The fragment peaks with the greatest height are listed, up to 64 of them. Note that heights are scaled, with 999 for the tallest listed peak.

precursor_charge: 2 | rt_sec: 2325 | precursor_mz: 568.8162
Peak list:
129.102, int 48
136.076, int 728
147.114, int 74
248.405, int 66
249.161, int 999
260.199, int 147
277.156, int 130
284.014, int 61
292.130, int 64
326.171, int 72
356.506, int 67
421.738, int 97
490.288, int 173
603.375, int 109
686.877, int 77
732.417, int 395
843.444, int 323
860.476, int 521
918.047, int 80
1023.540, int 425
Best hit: IYQELTQ[+0.9840]LK (confidence 0.99)
Molecular formula: C52H85N11O17 | Error: +4.7 ppm | Backbone bonds with an ion: 7 of 8 | Precursor neutral mass: 1135.618 Da | Order not fixed by the main ion series: T6-Q7
Peak assignments: {"y1": 147.114, "y2": 260.199, "y4": 490.288, "y5": 603.375, "y6": 732.417, "y7": 860.476, "y8": 1023.540, "b2": 277.156, "y1-H2O": 129.102, "y7-NH3": 843.444, "y7-H2O++": 421.738, "a2": 249.161, "int(YQ)": 292.130, "imm. Y": 136.076}

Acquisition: Sampled organism(s): Homo sapiens. Fragmented by HCD.